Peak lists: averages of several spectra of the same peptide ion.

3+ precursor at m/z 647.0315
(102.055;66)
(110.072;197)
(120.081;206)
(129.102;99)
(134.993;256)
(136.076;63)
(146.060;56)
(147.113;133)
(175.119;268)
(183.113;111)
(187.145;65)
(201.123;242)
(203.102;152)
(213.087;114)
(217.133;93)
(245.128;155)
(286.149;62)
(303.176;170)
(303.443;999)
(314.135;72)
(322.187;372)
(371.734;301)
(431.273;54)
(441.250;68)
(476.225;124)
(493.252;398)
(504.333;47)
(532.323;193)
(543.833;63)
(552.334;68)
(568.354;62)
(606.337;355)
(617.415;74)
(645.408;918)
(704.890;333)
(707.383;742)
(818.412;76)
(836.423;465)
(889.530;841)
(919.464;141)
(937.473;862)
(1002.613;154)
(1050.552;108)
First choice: LAHPIIPFITETIW[+3.9949]QR, secure, 99%
Formula: C92H143N23O23; Theoretical neutral mass: 1938.0727 Da; Share of listed intensity explained: 72%; Taxon: Escherichia coli
Labelled peaks: imm. E at 102.055; imm. H at 110.072; imm. F at 120.081; y1+ at 175.119; internal PF-CO at 217.133; internal PF at 245.128; y2-NH3+ at 286.149; y2+ at 303.176; b3+ at 322.187; b7++ at 371.734; y3-NH3+ at 476.225; y3+ at 493.252; a5+ at 504.333; b5+ at 532.323; b10++ at 552.334; internal PIIPF at 568.354; y4+ at 606.337; a6+ at 617.415; b6+ at 645.408; y5+ at 707.383; y6-H2O+ at 818.412; y6+ at 836.423; b8+ at 889.530; y7-H2O+ at 919.464; y7+ at 937.473; b9+ at 1002.613; y8+ at 1050.552

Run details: Sample organism: Escherichia coli. Note that fragmentation was by HCD.